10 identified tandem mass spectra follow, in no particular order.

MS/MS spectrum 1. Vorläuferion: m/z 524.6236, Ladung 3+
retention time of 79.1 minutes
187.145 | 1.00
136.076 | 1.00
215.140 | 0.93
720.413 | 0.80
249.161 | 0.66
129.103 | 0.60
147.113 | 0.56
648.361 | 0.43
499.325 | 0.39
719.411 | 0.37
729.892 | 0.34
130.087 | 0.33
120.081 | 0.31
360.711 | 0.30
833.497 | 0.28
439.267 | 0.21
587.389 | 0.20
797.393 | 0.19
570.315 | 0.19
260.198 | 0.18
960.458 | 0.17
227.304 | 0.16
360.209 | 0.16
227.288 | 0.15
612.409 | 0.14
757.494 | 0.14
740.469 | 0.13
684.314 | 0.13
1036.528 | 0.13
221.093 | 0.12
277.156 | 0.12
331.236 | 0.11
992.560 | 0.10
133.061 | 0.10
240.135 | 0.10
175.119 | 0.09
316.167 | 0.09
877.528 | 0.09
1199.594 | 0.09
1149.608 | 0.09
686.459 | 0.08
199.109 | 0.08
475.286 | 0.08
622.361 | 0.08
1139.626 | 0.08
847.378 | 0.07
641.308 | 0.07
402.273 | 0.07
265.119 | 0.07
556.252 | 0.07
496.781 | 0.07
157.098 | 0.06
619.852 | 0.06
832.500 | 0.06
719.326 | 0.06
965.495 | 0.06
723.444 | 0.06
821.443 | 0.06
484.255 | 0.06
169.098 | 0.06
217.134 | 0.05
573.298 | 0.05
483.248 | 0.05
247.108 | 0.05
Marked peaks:
- 120.08: F immonium
- 129.10: y1-H2O
- 130.09: y1-NH3
- 136.08: Y immonium
- 147.11: y1
- 157.10: int(GV)
- 169.10: int(PA)
- 221.09: int(YG)
- 240.14: int(PAA)
- 249.16: a2
- 260.20: y2
- 277.16: b2
- 316.17: b3-H2O
- 331.24: y3
- 402.27: y4
- 439.27: y8²⁺
- 496.78: y9²⁺
- 499.33: y5
- 570.32: y10²⁺
- 612.41: y6
- 619.85: y11²⁺
- 648.36: y12²⁺
- 723.44: y7-NH3
- 729.89: y13²⁺
- 740.47: y7
- 877.53: y8
- 960.46: b8
- 992.56: y9
- 1139.63: y10
Plausible peptides:
* IYGVFDHQLPAALK 99%
Cleavages seen: 13 of 13
Protein's organism: Arabidopsis thaliana

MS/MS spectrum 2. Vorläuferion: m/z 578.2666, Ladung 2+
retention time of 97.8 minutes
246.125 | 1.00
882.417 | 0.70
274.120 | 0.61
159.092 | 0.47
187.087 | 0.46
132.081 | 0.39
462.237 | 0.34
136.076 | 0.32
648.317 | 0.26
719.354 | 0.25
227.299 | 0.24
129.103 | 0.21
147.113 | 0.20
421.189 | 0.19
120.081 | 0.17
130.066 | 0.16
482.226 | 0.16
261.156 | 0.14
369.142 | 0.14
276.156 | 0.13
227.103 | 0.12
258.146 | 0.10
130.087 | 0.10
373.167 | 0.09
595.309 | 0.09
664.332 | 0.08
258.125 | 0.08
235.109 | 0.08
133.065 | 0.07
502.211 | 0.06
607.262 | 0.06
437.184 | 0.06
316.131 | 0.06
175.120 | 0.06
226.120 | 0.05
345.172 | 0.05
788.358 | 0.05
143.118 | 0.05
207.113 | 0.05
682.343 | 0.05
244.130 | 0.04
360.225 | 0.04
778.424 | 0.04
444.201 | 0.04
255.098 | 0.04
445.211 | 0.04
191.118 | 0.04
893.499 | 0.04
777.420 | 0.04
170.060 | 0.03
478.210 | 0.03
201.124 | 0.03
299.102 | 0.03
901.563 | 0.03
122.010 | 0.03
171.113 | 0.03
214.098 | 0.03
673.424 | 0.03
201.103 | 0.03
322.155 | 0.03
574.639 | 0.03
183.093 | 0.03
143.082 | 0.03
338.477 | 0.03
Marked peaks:
- 129.10: y1-H2O
- 130.09: y1-NH3
- 136.08: Y immonium
- 147.11: y1
- 159.09: W immonium
- 207.11: int(YA-CO)
- 235.11: int(YA)
- 246.13: a2
- 258.13: int(AW)
- 258.15: y2-H2O
- 274.12: b2
- 276.16: y2
- 316.13: int(WE)
- 345.17: int(WW-CO)
- 373.17: int(WW)
- 421.19: int(WYA)
- 437.18: b3
- 445.21: y3-NH3
- 462.24: y3
- 502.21: int(WWE)
- 648.32: y4
- 719.35: y5
- 882.42: y6
Plausible peptides:
* SWYAWWEK 99%
Cleavages seen: 6 of 7

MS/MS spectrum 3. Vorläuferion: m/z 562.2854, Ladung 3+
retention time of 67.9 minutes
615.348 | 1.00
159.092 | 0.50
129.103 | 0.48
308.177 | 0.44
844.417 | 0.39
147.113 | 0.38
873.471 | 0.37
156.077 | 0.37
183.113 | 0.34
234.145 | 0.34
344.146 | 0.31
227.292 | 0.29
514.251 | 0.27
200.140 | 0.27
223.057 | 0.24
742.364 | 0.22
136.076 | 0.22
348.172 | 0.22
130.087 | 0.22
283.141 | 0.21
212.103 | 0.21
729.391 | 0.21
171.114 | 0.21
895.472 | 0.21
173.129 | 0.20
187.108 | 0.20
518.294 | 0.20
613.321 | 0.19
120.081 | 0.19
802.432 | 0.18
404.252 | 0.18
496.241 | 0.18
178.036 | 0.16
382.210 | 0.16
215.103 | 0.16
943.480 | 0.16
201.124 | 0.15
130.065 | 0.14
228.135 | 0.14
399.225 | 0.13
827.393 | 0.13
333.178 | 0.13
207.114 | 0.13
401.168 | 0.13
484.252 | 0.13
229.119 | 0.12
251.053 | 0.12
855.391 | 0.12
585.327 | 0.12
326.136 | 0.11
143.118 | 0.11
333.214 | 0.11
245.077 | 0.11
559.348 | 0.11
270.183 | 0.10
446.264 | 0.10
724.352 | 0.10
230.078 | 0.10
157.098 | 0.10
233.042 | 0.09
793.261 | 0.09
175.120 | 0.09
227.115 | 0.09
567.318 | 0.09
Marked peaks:
- 129.10: y1-H2O
- 130.09: y1-NH3
- 143.12: a2
- 147.11: y1
- 171.11: b2
- 234.15: y2
- 270.18: b3
- 283.14: int(PNA)
- 308.18: y6²⁺
- 326.14: int(VED-H2O)
- 333.21: y3
- 344.15: int(VED)
- 382.21: int(PNAV)
- 399.23: b4
- 401.17: int(GVED)
- 404.25: y4
- 496.24: b5-H2O
- 514.25: b5
- 518.29: y5
- 585.33: a6
- 613.32: b6
- 615.35: y6
- 724.35: b7-H2O
- 729.39: y7
- 742.36: b7
- 827.39: y8-NH3
- 844.42: y8
- 943.48: y9
Plausible peptides:
* LGVEDVEVDNPNAVSK 99%
Cleavages seen: 14 of 15

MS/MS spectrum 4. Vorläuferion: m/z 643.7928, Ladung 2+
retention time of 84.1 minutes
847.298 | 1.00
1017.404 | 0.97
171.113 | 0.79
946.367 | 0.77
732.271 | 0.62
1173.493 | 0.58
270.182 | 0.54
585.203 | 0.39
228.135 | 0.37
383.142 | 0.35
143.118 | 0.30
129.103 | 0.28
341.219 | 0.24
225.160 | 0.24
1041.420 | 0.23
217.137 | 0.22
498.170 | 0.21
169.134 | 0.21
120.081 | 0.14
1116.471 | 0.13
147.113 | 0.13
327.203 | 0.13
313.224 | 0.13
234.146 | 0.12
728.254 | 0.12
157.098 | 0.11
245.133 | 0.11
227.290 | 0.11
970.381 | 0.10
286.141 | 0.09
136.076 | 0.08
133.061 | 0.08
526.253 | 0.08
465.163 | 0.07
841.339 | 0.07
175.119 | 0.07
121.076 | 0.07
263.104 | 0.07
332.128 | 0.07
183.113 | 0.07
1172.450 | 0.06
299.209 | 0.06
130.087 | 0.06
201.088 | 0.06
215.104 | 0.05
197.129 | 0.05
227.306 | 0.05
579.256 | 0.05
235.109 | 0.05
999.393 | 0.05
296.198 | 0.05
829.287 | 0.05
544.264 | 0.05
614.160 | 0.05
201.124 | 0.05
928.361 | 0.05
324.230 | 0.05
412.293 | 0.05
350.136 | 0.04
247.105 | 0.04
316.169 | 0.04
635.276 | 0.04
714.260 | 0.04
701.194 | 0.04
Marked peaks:
- 120.08: F immonium
- 129.10: y1-H2O
- 130.09: y1-NH3
- 143.12: a2
- 147.11: y1
- 157.10: int(GV)
- 171.11: b2
- 215.10: int(VD)
- 228.14: int(GVA)
- 234.15: y2
- 235.11: int(FS)
- 263.10: int(DF)
- 270.18: b3
- 286.14: int(AVD)
- 313.22: a4
- 327.20: int(GVAV)
- 332.13: int(DFS-H2O)
- 341.22: b4
- 350.14: int(DFS)
- 383.14: y3
- 465.16: int(DFSD)
- 498.17: y4
- 585.20: y5
- 635.28: precursor-NH3²⁺
- 714.26: y6-H2O
- 732.27: y6
- 829.29: y7-H2O
- 847.30: y7
- 928.36: y8-H2O
- 946.37: y8
- 999.39: y9-H2O
- 1017.40: y9
- 1116.47: y10
- 1173.49: y11
Plausible peptides:
* IGVAVDFSDC[Methylthio]SK 99%
Cleavages seen: 11 of 11
Protein's organism: Arabidopsis thaliana

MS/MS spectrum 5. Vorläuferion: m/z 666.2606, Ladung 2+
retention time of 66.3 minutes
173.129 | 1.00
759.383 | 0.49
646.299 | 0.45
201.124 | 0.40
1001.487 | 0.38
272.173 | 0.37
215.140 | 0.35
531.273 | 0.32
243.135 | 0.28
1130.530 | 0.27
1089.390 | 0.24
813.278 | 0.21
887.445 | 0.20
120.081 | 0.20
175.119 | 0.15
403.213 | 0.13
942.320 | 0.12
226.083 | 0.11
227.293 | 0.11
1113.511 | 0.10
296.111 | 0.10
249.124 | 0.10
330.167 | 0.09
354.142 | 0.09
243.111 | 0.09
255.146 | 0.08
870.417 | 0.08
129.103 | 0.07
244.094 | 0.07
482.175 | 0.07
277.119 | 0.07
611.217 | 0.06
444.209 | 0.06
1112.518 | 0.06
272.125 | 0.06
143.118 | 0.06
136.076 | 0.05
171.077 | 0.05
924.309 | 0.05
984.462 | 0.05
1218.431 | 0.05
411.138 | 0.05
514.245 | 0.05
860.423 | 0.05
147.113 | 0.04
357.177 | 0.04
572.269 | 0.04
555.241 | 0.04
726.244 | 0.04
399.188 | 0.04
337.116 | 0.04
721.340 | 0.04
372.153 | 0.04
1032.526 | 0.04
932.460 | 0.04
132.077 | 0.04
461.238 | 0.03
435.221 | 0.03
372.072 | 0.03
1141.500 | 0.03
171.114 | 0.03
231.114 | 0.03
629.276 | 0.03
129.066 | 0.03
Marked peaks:
- 120.08: F immonium
- 129.10: y1-H2O
- 147.11: y1
- 215.14: a2
- 243.14: b2
- 296.11: y2
- 411.14: y3
- 482.18: y4
- 611.22: y5
- 726.24: y6
- 813.28: y7
- 924.31: y8-H2O
- 942.32: y8
- 1089.39: y9
- 1218.43: y10
Plausible peptides:
* LEFESDEADC[Methylthio]K 99%
Cleavages seen: 10 of 10

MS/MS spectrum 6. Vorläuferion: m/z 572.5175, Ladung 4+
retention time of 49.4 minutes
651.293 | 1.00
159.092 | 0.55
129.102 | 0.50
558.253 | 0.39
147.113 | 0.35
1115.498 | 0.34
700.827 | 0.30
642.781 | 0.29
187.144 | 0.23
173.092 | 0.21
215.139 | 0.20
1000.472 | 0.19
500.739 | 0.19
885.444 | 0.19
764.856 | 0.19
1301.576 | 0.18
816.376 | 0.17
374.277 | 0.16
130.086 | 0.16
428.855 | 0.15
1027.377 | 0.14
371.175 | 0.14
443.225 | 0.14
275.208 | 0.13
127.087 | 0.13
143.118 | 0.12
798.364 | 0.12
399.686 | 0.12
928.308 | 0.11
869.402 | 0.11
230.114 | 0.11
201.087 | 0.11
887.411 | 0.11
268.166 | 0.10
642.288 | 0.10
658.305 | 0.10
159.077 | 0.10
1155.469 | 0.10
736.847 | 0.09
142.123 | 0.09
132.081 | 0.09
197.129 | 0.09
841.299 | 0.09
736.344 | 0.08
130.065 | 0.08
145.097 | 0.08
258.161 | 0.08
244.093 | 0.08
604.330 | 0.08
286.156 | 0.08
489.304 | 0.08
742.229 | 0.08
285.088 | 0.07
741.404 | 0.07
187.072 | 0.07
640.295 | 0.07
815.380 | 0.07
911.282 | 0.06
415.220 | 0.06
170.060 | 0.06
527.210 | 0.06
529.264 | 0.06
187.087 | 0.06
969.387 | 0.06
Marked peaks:
- 129.10: y1-H2O
- 130.09: y1-NH3
- 145.10: int(TA-CO)
- 147.11: y1
- 159.08: int(TG)
- 159.09: W immonium
- 173.09: int(TA)
- 187.07: int(EG)
- 187.14: a2
- 197.13: b2-H2O
- 201.09: int(AE)
- 215.14: b2
- 230.11: int(TGA)
- 244.09: int(EGG)
- 258.16: int(VW-CO)
- 268.17: b3-H2O
- 275.21: y2
- 286.16: int(VW)
- 374.28: y3
- 415.22: b4
- 443.23: y8²⁺
- 489.30: y4
- 500.74: y9²⁺
- 529.26: b6
- 558.25: y10²⁺
- 604.33: y5
- 640.30: b7-H2O
- 642.29: y11-H2O²⁺
- 642.78: y11-NH3²⁺
- 651.29: y11²⁺
- 658.31: b7
- 700.83: y12²⁺
- 736.34: y13²⁺
- 736.85: y13²⁺ iso1
- 764.86: y14²⁺
- 798.36: b9-H2O
- 815.38: y15²⁺
- 816.38: b9
- 869.40: b10-H2O
- 885.44: y8
- 887.41: b10
- 1000.47: y9
- 1115.50: y10
- 1301.58: y11
Plausible peptides:
* LTAEGGETGAVWDDGSHDDVKK 99%
Cleavages seen: 16 of 21
Protein's organism: Arabidopsis thaliana

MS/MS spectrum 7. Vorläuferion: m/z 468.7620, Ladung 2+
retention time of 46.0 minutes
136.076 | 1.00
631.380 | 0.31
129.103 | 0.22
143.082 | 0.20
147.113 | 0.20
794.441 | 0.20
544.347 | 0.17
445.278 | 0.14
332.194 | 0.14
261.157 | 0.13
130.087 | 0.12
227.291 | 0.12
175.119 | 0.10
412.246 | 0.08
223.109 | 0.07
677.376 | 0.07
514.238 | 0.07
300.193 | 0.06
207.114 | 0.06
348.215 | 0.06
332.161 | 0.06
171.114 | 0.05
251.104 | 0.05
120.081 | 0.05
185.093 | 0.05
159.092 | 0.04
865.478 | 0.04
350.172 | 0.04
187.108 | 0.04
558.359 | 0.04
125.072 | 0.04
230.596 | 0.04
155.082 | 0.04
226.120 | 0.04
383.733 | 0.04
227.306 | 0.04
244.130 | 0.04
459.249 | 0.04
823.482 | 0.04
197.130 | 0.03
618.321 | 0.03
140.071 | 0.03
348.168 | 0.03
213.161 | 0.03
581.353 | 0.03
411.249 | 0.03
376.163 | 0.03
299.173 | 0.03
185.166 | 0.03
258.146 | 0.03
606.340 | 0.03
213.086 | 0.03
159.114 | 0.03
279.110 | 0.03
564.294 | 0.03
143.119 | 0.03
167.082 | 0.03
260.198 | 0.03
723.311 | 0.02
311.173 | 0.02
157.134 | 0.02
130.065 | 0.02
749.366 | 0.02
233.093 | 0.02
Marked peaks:
- 125.07: b2-H2O
- 129.10: y1-H2O
- 130.09: y1-NH3
- 136.08: Y immonium
- 143.08: b2
- 147.11: y1
- 159.11: int(SV-CO)
- 185.17: int(VL-CO)
- 187.11: int(SV)
- 213.16: int(VL)
- 223.11: int(YS-CO)
- 233.09: int(YS-H2O)
- 244.13: y2-NH3
- 251.10: int(YS)
- 261.16: y2
- 299.17: int(LAN)
- 300.19: int(SVL)
- 332.16: int(YSV-H2O)
- 332.19: y3
- 350.17: int(YSV)
- 445.28: y4
- 544.35: y5
- 631.38: y6
- 794.44: y7
- 865.48: y8
Plausible peptides:
* AAYSVLANK 99%
Cleavages seen: 8 of 8

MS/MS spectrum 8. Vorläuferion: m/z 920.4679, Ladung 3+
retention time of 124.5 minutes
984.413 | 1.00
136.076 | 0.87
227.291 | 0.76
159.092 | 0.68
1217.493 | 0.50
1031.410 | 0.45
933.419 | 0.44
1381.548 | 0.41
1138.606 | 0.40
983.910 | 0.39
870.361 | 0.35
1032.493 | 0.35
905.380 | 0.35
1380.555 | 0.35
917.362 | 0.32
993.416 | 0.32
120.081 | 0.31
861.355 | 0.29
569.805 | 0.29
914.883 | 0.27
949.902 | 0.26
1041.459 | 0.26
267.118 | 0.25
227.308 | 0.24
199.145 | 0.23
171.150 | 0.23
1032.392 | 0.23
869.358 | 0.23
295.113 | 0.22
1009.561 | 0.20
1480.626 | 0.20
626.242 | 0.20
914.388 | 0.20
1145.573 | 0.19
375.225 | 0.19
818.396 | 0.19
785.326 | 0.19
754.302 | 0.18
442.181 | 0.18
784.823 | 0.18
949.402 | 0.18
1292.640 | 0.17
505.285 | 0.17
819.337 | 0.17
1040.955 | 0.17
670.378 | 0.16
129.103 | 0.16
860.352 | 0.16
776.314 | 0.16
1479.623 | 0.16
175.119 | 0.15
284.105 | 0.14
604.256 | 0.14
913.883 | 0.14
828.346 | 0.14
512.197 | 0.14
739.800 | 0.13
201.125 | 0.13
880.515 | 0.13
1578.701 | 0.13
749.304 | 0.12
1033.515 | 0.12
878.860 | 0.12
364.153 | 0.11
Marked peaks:
- 120.08: F immonium
- 129.10: y1-H2O
- 171.15: a2
- 199.15: b2
- 364.15: int(SEF)
- 375.23: y3
- 505.29: b9²⁺
- 569.81: b10²⁺
- 670.38: b6
- 818.40: y7
- 880.52: b8
- 933.42: y8
- 1009.56: b9
- 1032.49: y9
- 1138.61: b10
- 1145.57: y10
- 1292.64: y11
Plausible peptides:
* VVVKDEPLEEISEFLVDNDDVLDK 90%
Cleavages seen: 11 of 23

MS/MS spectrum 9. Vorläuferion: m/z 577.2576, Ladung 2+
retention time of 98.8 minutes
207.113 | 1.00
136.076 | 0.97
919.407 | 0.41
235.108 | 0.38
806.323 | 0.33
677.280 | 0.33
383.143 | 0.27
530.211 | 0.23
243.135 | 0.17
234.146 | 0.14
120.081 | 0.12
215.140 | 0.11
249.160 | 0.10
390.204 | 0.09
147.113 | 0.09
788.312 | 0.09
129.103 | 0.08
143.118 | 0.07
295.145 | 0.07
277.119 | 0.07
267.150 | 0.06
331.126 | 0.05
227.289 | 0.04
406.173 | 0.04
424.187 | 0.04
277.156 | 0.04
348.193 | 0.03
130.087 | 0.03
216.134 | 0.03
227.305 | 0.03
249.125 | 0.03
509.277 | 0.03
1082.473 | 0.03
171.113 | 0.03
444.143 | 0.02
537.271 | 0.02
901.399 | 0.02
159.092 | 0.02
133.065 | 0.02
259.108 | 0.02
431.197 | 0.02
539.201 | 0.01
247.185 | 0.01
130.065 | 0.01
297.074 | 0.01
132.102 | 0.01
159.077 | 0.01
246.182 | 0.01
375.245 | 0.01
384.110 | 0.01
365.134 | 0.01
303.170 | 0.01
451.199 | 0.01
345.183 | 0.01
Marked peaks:
- 120.08: F immonium
- 129.10: y1-H2O
- 130.09: y1-NH3
- 136.08: Y immonium
- 147.11: y1
- 207.11: a2
- 215.14: int(LE-CO)
- 216.13: y2-H2O
- 234.15: y2
- 235.11: b2
- 243.14: int(LE)
- 249.13: int(EF-CO)
- 249.16: int(YL-CO)
- 259.11: int(EF-H2O)
- 267.15: int(FF-CO)
- 277.12: int(EF)
- 277.16: int(YL)
- 295.15: int(FF)
- 297.07: int(FC[Methylthio])
- 348.19: b3
- 365.13: y3-H2O
- 383.14: y3
- 390.20: int(LEF)
- 424.19: int(EFF)
- 444.14: int(FFC[Methylthio])
- 451.20: y7-H2O²⁺
- 530.21: y4
- 537.27: int(LEFF)
- 677.28: y5
- 788.31: y6-H2O
- 806.32: y6
- 901.40: y7-H2O
- 919.41: y7
- 1082.47: y8
Plausible peptides:
* AYLEFFC[Methylthio]SK 99%
Cleavages seen: 8 of 8

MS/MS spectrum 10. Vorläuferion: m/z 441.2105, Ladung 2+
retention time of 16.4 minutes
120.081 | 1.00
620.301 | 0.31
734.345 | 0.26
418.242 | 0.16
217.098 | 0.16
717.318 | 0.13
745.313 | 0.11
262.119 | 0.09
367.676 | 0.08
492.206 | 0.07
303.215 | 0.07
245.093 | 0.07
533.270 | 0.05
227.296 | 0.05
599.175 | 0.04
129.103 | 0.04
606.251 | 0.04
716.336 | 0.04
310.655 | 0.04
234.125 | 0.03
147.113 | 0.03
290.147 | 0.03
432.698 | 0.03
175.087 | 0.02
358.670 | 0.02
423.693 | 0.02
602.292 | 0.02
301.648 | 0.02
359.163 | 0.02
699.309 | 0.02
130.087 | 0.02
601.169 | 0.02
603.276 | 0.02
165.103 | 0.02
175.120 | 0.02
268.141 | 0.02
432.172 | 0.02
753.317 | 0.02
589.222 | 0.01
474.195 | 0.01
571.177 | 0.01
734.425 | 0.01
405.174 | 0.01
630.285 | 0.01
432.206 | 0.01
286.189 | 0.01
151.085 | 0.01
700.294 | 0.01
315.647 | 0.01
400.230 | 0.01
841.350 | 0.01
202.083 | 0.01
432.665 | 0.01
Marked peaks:
- 120.08: F immonium
- 129.10: y1-H2O
- 130.09: y1-NH3
- 147.11: y1
- 202.08: int(NS)
- 234.13: a2
- 245.09: b2-NH3
- 262.12: b2
- 286.19: y2-NH3
- 301.65: y5-H2O²⁺
- 303.22: y2
- 310.66: y5²⁺
- 358.67: y6-H2O²⁺
- 359.16: y6-NH3²⁺
- 367.68: y6²⁺
- 400.23: y3-H2O
- 418.24: y3
- 432.21: precursor-H2O²⁺
- 432.70: precursor-NH3²⁺
- 474.20: int(SDDR)
- 533.27: y4
- 602.29: y5-H2O
- 603.28: y5-NH3
- 620.30: y5
- 716.34: y6-H2O
- 717.32: y6-NH3
- 734.35: y6
Plausible peptides:
* FNSDDRK 99%
Cleavages seen: 6 of 6

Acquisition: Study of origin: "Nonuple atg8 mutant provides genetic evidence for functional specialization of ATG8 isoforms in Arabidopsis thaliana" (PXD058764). The biological material was derived from Arabidopsis thaliana. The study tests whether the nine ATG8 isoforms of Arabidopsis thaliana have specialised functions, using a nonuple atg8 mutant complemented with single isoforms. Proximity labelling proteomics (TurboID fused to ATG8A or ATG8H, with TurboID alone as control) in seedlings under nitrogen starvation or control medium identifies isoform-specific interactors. The sample: strain: Col-0; material: seedlings, 7-day-old; extract: streptavidin pull-down of biotinylated proteins, on-bead trypsin digest. Digestion protease: trypsin. For these measurements the instrument was Orbitrap Exploris 480 and fragmentation was done by HCD.